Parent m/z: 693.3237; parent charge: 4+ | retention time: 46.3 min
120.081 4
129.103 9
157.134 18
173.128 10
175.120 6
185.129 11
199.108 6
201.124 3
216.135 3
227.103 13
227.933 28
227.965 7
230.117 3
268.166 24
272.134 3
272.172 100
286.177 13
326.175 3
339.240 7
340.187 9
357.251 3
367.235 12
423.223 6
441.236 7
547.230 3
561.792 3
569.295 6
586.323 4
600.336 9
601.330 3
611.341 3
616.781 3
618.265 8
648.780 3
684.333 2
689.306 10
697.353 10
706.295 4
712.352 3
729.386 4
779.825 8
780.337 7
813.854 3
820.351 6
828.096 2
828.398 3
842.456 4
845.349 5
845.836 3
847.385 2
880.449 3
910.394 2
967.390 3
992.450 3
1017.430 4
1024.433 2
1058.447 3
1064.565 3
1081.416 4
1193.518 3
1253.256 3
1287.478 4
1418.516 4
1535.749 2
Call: ALTVPELTQQMFDSKNM[Oxidation]MAAC[Carbamidomethyl]DPR - very likely or ALTVPELTQQMFDSKNMM[Oxidation]AAC[Carbamidomethyl]DPR - long shot
Localization is not certain.
Formula: C115H188N32O39S4
Theoretical neutral mass: 2769.2594 Da
Precursor mass error: +2.3 ppm
Intensity explained: 69%
Neutral mass: 2769.266 Da
Residues whose order the peaks leave open: A1-L2, P5-E6, L7-Q10, S14-K15, C21-D22
Fragment assignments (best match): 175.120 is y1, 272.172 is y2, 547.230 is y4, 618.265 is y5, 689.306 is y6, 820.351 is y7, 967.390 is y8, 1081.416 is y9, 648.780 is y11^2+, 706.295 is y12^2+, 779.825 is y13^2+, 845.349 is y14^2+, 1193.518 is y20^2+, 185.129 is b2, 286.177 is b3, 611.341 is b6, 1017.430 is y9-CH4SO, 616.781 is y11-CH4SO^2+, 268.166 is b3-H2O, 367.235 is b4-H2O, 1064.565 is b10-NH3, 157.134 is a2, 173.128 is internal-TV-CO, 199.108 is internal-PE-CO, 201.124 is internal-TV, 216.135 is internal-SK, 227.103 is internal-PE, 326.175 is internal-VPE, 340.187 is internal-PEL, 441.236 is internal-PELT, 569.295 is internal-PELTQ, 697.353 is internal-PELTQQ, 120.081 is F immonium

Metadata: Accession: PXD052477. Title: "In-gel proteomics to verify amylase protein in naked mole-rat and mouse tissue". Organisms in this study: Mus musculus and Heterocephalus glaber. Experimental condition: extract: in-gel tryptic digest. Digestion of the proteins employed trypsin. MS/MS on Orbitrap Exploris 480, fragmentation by HCD.